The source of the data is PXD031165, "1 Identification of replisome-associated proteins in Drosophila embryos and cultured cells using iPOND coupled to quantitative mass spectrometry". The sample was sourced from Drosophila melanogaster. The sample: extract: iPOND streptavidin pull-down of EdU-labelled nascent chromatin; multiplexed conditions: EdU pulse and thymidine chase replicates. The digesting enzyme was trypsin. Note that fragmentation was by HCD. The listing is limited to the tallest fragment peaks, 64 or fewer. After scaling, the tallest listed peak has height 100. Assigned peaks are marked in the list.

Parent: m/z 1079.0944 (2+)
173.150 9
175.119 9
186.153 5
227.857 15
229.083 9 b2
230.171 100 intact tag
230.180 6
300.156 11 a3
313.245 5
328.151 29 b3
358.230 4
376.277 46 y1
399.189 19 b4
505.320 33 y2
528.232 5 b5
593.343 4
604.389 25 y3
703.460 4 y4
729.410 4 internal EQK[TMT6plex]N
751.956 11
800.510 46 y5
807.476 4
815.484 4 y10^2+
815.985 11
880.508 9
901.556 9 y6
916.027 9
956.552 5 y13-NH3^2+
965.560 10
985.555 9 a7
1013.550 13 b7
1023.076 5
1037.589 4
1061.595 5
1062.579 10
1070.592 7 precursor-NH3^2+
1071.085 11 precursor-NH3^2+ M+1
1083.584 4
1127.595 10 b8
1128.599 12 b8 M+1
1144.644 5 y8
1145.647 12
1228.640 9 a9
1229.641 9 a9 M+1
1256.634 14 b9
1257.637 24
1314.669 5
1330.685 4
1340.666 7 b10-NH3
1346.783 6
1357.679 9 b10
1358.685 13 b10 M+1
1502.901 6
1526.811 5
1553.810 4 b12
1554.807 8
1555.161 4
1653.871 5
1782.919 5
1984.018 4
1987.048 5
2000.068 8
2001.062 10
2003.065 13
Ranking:
1) [Acetyl]-ADVAEQK[TMT6plex]NETPVVEK[TMT6plex] - firm
Modified residues: acetylation on the N-terminus, a TMT 6/10/11-plex tag on K7 and a TMT 6/10/11-plex tag on K15 | Monoisotopic mass: 2156.1731 Da | Mass error: +0.6 ppm | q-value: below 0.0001 | Protein: Anon1A4 (Df31, O16043) | Residues: 2-16 | Protein's organism: Drosophila melanogaster | Observed mass: 2156.174 Da